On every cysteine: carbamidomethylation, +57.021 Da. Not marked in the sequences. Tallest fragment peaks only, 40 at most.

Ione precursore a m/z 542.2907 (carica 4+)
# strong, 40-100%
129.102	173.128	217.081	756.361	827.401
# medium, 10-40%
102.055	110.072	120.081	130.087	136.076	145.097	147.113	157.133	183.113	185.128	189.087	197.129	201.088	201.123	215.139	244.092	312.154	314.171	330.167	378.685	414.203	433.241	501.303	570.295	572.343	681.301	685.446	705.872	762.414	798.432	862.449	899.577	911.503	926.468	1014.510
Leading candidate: LSEIAELKDQLVAGEHSQAK
Reliability: secure
Molecular formula: C93H156N26O33
Precursor error: +0.4 ppm
Bond coverage: 11 of 19
Source protein: Spectrin alpha chain, erythrocytic 1 (Spta1, P08032)
Protein positions: 1981-2000
Protein's organism: Mus musculus
Measured neutral mass: 2165.134 Da
Residues the ladder does not order: L1-S2, A5-E6, K8-L11, G14-E15, S17-A19
Peaks accounted for: 827.40 [y8], 129.10 [y1-H2O], 756.36 [y7], 217.08 [int(SE)], 173.13 [a2], 201.12 [b2], 312.15 [b3-H2O], 147.11 [y1], 926.47 [y9], 157.13 [int(IA-CO)], 102.06 [Imm-E], 414.20 [y8++], 862.45 [y16++], 570.30 [y5], 189.09 [int(SE-CO)], 185.13 [int(IA)], 433.24 [y4], 330.17 [b3], 183.11 [b2-H2O], 110.07 [Imm-H], 201.09 [int(AE)], 130.09 [y1-NH3], 314.17 [int(EIA)], 762.41 [y14++], 378.69 [y7++], 705.87 [y13++], 244.09 [int(DQ)]

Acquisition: The sample originates from Mus musculus. Recorded for this sample: genotype: wild type; material: heart; extract: integral membrane fraction (carbonate-extracted); time: adult. The protease used was trypsin.